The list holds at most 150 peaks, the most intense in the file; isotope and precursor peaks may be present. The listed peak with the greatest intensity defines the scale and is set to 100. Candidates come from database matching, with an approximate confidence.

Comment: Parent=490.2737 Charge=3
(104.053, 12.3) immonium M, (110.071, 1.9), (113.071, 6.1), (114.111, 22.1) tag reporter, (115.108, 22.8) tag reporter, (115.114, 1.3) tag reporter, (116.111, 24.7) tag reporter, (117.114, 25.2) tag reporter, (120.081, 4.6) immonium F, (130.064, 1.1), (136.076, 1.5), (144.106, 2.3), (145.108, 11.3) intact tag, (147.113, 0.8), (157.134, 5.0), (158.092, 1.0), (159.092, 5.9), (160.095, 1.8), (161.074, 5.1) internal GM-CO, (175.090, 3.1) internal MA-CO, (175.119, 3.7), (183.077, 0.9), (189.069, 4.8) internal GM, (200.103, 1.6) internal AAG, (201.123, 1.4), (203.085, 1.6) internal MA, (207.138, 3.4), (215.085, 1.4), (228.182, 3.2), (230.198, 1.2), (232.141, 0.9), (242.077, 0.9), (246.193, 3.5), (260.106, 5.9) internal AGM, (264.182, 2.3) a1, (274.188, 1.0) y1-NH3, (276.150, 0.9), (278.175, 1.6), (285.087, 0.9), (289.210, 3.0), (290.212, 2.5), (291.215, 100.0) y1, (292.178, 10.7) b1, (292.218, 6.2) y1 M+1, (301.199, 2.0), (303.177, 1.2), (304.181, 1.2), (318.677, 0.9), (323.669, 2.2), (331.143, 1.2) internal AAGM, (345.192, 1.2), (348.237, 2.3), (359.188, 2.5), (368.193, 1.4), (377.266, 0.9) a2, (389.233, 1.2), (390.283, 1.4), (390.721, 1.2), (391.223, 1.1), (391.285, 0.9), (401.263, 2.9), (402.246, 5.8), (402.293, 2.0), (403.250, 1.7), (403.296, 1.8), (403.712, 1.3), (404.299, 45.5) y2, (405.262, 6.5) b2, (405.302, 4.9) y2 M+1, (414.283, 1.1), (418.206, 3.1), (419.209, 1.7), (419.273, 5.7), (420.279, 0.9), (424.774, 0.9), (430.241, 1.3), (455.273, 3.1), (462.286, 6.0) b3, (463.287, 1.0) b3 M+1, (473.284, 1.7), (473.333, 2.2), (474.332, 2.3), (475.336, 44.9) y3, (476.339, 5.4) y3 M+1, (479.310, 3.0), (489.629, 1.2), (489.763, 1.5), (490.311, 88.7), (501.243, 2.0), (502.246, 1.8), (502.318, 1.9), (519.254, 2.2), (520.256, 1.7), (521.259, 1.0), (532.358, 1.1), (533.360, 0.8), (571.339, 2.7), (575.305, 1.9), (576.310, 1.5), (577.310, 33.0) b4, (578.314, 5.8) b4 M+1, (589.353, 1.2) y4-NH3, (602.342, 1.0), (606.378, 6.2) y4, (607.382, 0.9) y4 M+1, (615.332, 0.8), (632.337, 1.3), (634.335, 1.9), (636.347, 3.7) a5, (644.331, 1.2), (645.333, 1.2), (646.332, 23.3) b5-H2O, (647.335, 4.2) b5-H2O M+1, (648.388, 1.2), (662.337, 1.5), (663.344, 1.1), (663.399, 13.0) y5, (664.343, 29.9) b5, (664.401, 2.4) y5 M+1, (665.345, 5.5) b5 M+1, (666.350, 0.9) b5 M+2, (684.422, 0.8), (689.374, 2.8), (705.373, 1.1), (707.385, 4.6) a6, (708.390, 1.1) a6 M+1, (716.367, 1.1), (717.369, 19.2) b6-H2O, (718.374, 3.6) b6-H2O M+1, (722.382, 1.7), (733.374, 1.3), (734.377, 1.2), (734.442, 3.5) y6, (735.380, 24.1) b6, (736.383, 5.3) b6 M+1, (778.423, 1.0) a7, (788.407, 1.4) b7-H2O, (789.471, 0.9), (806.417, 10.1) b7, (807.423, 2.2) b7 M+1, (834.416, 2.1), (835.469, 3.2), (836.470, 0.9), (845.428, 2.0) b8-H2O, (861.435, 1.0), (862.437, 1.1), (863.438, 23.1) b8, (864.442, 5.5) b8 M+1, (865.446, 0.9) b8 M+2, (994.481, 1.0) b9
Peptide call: [+144.1021]-FLGDSAAGMAIK[+144.1021]
Probability correct: 99%
Other possibilities: none
Modified residues: an iTRAQ 4-plex tag on the N-terminus and an iTRAQ 4-plex tag on K12
Elemental formula: C60[13C]6H109N15[15N]2O18S
Calculated monoisotopic mass: 1467.7999 Da
Backbone bonds with an ion: 11 of 11
Source protein: Hypoxia up-regulated protein 1 (Hyou1, Q9JKR6)
Residues: 80-91

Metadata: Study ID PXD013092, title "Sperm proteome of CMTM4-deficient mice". In terms of species, the sample is from Mus musculus. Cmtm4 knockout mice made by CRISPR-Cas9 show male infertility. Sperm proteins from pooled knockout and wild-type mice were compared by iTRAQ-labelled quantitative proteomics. Recorded for this sample: material: sperm; itraq mix: Cmtm4 knockout and wild type. Digestion enzyme: trypsin. The data come from Q Exactive.